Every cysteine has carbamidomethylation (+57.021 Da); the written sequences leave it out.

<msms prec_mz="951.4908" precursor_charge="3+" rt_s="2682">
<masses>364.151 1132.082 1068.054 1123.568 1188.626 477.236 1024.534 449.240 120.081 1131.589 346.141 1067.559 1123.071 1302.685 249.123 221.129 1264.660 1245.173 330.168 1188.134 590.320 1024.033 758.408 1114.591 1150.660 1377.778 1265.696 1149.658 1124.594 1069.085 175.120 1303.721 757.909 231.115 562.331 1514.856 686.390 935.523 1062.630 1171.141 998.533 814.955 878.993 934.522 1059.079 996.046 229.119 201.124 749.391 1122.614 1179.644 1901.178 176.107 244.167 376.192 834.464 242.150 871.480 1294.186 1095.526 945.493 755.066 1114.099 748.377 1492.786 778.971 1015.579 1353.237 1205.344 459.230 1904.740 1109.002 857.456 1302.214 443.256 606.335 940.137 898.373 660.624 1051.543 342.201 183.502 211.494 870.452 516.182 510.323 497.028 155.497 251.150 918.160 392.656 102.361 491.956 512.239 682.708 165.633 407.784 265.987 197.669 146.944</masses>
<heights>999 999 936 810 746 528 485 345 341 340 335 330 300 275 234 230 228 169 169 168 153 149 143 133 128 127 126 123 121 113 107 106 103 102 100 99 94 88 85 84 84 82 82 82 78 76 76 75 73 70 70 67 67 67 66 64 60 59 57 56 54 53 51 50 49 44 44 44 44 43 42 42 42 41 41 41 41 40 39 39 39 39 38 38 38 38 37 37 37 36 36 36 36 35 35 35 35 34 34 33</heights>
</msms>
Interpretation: FTDLIQSGSFQ(deam)LHLDSKTFPAETIR (0.75) / FTDLIQ(deam)SGSFQLHLDSKTFPAETIR (0.10)
The fragments leave the site open.
Protein: Thyroglobulin (TG, P01266) | Protein positions: 1399-1423 | Taxon: Homo sapiens | Measured neutral mass: 2851.451 Da
Ion assignments (first sequence):
364.151,b3
1132.082,y20(2+)
1068.054,y19(2+)
1123.568,b20-H2O(2+)
1188.626,y21(2+)
477.236,b4
1024.534,y18(2+)
449.240,a4
120.081,Imm-F
346.141,b3-H2O
1123.071,y20-H2O(2+)
1302.685,y23(2+)
249.123,b2
221.129,a2
1264.660,y11
1245.173,y22(2+)
330.168,internal TDL
590.320,b5
758.408,y13(2+) M+1
1150.660,y10 M+1
1149.658,y10
175.120,y1
757.909,y13(2+)
231.115,b2-H2O
562.331,a5
686.390,y6
935.523,y8 M+1
934.522,y8
229.119,internal DL
201.124,internal DL-CO
749.391,y13-NH3(2+)
242.150,internal IQ
1294.186,y23-NH3(2+)
945.493,prec-H2O(3+)
459.230,b4-H2O
443.256,internal TDLI
870.452,y15-NH3(2+)
251.150,internal LH

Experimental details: Species sampled: Homo sapiens. Digestion of the proteins employed trypsin. Fragmented using HCD.